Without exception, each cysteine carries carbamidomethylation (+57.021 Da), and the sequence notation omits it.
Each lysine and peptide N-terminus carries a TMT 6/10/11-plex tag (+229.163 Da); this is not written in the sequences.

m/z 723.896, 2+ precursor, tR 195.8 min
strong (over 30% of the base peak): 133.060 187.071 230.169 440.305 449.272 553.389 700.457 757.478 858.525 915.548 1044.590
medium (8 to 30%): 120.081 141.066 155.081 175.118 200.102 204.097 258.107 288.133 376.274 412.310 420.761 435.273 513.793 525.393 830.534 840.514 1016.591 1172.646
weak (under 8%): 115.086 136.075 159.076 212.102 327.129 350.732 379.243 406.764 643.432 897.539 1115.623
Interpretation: PLIFGTGEAGAAN
Match probability: 99%
Mods: only the fixed ones
Molecular formula: C62[13C]4H104N15[15N]O20
Intensity explained: 77%
Source protein: Putative truncated hemoglobin (THB1, A8JAR4)
Protein positions: 124-136
Precursor neutral mass: 1445.777 Da
What each peak is: y1 at 133.060, y2 at 204.097, b2 at 440.305, b3 at 553.389, b4 at 700.457, b5 at 757.478, b6 at 858.525, b7 at 915.548, b8 at 1044.590, b9 at 1115.623, b10 at 1172.646, y2-NH3 at 187.071, y3-NH3 at 258.107, b6-H2O at 840.514, b7-H2O at 897.539, a2 at 412.310, a3 at 525.393, a6 at 830.534, a8 at 1016.591, internal GT-H2O at 141.066, internal GT at 159.076, internal AGA at 200.102, immonium F at 120.081, whole tag at 230.169

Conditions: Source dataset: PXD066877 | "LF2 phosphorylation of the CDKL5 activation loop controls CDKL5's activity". This one is from Chlamydomonas reinhardtii. Sample conditions: method: TMT 6-plex, Q Exactive Plus. The digesting enzyme was trypsin. Fragmentation | HCD.